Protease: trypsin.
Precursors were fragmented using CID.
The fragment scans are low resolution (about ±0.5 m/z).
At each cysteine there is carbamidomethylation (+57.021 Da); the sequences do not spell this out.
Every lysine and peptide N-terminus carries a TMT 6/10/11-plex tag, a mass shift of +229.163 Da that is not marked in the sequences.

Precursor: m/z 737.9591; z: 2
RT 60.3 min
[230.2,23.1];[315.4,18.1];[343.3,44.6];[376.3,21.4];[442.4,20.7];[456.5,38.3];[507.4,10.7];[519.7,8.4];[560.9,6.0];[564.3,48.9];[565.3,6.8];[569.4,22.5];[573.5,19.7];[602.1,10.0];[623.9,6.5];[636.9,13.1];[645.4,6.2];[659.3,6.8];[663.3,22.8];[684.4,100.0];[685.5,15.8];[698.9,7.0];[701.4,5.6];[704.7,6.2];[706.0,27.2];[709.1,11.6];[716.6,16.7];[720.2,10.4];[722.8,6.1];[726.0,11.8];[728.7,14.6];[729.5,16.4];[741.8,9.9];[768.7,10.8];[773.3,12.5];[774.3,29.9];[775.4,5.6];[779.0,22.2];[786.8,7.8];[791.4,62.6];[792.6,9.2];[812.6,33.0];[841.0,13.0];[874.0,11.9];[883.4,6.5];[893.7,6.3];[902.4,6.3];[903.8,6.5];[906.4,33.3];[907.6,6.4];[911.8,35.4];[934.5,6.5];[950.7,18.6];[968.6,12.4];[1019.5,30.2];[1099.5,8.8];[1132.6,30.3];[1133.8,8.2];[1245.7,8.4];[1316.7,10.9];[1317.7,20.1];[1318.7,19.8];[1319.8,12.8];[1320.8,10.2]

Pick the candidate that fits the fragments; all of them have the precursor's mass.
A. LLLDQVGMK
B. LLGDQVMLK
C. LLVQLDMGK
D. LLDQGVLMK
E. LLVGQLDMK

LLLDQVGMK, candidate A. Matching b and y ions: 16 for A, 6 for B, 9 for C, 8 for D and 8 for E.

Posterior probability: 99%
Interpreted peaks:
376.3 → y1
564.3 → y3
663.3 → y4
791.4 → y5
906.4 → y6
1019.5 → y7
1132.6 → y8
343.3 → b1
569.4 → b3
684.4 → b4
812.6 → b5
968.6 → b7
1099.5 → b8
645.4 → y4-H2O
728.7 → parent-H2O++
565.3 → y3 isotope
685.5 → b4 isotope
1133.8 → y8 isotope